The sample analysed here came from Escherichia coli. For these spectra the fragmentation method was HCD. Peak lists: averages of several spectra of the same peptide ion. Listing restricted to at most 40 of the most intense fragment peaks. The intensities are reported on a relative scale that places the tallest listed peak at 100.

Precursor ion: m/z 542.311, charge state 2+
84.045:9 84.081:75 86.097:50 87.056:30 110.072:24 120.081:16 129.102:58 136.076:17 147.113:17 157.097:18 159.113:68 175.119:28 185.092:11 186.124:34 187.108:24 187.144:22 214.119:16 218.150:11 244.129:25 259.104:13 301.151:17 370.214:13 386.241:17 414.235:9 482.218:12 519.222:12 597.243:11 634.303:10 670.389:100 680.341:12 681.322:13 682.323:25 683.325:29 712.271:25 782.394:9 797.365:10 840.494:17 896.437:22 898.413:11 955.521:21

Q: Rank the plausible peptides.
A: KDGIPAVVER, very strong, 99%

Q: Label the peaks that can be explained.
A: 175.119 (y1); 670.389 (y6); 840.494 (y8); 955.521 (y9); 244.129 (b2); 301.151 (b3); 414.235 (b4); 386.241 (a4); 84.045 (E-H2O immonium); 84.081 (K-NH3 immonium); 86.097 (L/I immonium)